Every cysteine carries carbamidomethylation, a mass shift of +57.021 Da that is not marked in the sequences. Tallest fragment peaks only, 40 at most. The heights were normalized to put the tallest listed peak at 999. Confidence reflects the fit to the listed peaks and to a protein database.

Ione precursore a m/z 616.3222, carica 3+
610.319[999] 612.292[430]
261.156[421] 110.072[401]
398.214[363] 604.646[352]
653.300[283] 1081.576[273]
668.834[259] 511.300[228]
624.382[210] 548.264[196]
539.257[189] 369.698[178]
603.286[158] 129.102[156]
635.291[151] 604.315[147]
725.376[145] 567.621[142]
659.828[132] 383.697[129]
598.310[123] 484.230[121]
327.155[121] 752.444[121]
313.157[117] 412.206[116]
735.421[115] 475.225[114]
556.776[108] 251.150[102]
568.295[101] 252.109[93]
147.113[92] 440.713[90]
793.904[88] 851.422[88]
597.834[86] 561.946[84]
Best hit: CTNRPFYRIVAAHNK
How sure: 0.70
Peaks accounted for:
110.072,imm. H
129.102,y1-H2O+
147.113,y1+
252.109,internal HN
261.156,y2+
398.214,y3+
539.257,b8-H2O++
548.264,b8++
610.319,parent-H2O+++
725.376,b12++
735.421,y7-NH3+
752.444,y7+
793.904,b13++

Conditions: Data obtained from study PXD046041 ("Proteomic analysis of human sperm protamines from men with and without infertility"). The sample originates from Homo sapiens. Experimental condition: material: sperm; extract: acid-extracted protamines, gel bands of protamine 1 and 2. Digestion protease: trypsin. Source instrument: Orbitrap Fusion Lumos.